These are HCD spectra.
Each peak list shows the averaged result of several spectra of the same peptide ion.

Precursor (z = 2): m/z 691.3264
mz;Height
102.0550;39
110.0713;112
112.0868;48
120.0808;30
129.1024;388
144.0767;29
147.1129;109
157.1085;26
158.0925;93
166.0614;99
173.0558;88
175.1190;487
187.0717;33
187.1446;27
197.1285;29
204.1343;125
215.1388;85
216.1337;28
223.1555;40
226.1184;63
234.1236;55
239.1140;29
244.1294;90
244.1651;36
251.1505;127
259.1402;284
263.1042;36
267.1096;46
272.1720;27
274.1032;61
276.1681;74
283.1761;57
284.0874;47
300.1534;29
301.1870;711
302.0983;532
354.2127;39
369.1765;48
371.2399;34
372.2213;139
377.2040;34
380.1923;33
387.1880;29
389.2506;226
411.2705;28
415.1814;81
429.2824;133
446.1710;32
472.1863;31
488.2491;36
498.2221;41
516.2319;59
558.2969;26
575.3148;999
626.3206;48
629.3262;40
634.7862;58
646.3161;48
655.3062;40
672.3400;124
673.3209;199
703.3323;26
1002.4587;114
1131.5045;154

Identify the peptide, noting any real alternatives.
IHEGNQSSEQPR 99%

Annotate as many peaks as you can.
y1: 175.1190
y2: 272.1720
y6: 703.3323
y9: 1002.4587
y10: 1131.5045
y11++: 634.7862
b2: 251.1505
b3: 380.1923
y1-H2O: 157.1085
y1-NH3: 158.0925
a2: 223.1555
E immonium: 102.0550
H immonium: 110.0713
R-NH3 immonium: 112.0868

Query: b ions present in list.
b2 and b3.